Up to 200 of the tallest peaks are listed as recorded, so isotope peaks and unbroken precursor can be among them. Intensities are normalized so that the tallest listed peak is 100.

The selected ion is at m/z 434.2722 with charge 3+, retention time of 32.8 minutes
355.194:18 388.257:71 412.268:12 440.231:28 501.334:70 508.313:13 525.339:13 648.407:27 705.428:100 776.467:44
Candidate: LKPSVAGFLLQK
Probability: 0.90
Modified residues: none
Theoretical neutral mass: 1299.7915 Da
Precursor mass error: +2.5 ppm
Observed mass: 1299.795 Da
Order taken from the database: L1-V5, L10-K12
Fragment matches: {"388.26": "y3 +LQK", "501.33": "y4 +L", "648.41": "y5 +F", "705.43": "y6 +G", "776.47": "y7 +A", "525.34": "b5", "508.31": "b5-NH3"}

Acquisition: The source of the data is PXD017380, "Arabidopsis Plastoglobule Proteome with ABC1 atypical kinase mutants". The sample derives from Arabidopsis thaliana. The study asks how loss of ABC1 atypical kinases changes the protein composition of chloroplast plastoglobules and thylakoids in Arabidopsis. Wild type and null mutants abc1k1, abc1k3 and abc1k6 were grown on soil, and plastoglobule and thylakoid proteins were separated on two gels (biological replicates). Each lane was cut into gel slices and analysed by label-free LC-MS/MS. Proteins were digested with trypsin. Recorded on Q Exactive.